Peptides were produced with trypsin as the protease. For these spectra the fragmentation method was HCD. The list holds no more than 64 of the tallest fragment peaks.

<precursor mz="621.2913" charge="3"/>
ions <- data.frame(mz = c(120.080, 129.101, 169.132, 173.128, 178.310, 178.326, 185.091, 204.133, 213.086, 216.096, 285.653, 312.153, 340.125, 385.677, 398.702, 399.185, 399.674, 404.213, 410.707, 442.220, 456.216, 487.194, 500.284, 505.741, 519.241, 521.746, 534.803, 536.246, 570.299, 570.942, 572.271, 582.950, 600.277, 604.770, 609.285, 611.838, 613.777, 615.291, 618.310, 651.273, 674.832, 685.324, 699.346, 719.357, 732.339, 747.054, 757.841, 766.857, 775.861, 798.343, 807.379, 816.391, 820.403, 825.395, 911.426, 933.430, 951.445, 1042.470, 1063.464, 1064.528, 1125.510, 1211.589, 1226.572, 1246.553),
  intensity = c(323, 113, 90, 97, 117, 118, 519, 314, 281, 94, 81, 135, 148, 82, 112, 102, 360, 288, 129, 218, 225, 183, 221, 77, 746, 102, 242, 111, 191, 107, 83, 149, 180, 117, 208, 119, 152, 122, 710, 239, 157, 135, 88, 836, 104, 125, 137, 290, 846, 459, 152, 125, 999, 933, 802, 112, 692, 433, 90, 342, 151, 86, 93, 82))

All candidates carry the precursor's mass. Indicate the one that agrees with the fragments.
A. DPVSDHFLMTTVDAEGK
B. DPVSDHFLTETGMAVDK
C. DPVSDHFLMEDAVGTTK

A (DPVSDHFLMTTVDAEGK).

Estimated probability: 99%
Interpreted peaks: F immonium (120.080); y1-H2O (129.101); a2 (185.091); y2 (204.133); b2 (213.086); b3 (312.153); SDH internal (340.125); b4 (399.185); b7 2+ (399.674); y4 (404.213); y8 2+ (410.707); b8 2+ (456.216); SDHF internal (487.194); y5 (519.241); PVSDH internal (536.246); y16 3+ (582.950); b11-H2O 2+ (613.777); precursor-H2O 3+ (615.291); y6 (618.310); b6 (651.273); y12 2+ (674.832); y7 (719.357); y13 2+ (732.339); y14-H2O 2+ (766.857); y14 2+ (775.861); b7 (798.343); y15-H2O 2+ (816.391); y8 (820.403); y15 2+ (825.395); b8 (911.426); y9-H2O (933.430); y9 (951.445); b9 (1042.470); y10 (1064.528); b10-H2O (1125.510); y11 (1211.589)